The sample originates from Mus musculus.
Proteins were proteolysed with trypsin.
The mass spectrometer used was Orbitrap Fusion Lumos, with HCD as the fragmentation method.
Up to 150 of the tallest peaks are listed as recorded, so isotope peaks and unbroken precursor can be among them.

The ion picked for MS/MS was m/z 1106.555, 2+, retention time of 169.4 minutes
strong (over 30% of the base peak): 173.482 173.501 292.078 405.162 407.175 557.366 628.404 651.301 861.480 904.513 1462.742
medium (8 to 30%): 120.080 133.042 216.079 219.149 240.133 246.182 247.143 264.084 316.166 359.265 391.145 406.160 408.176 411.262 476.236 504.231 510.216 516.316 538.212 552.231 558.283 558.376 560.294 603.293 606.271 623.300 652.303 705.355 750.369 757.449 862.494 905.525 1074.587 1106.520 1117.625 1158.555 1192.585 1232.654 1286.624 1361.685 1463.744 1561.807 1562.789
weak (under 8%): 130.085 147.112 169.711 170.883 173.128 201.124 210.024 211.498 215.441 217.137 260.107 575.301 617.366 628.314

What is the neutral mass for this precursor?
Computed: 2211.095 Da. Method: (m/z − 1.00728) × 2.

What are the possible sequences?
FVC[Carbamidomethyl]MLVTEDNVFEAPTLVK
Estimated probability: 99%

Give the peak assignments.
147.112	y1
246.182	y2
359.265	y3
557.366	y5
628.404	y6
757.449	y7
904.513	y8
1117.625	y10
1232.654	y11
1361.685	y12
1462.742	y13
1561.807	y14
247.143	b2
407.175	b3
538.212	b4
651.301	b5
750.369	b6
130.085	y1-NH3
219.149	a2
623.300	a5
173.128	int(VT-CO)
201.124	int(VT)
260.107	int(VC[Carbamidomethyl])
264.084	int(C[Carbamidomethyl]M-CO)
292.078	int(C[Carbamidomethyl]M)
391.145	int(VC[Carbamidomethyl]M)
405.162	int(C[Carbamidomethyl]ML)
411.262	int(PTLV)
504.231	int(VC[Carbamidomethyl]ML)
120.080	imm F
133.042	imm C(cam)
408.176	b3 isotope
652.303	b5 isotope
905.525	y8 isotope
1463.744	y13 isotope

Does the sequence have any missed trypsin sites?
Missed sites: 0.

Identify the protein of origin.
CD166 antigen (Alcam, Q61490), residues 111 to 129.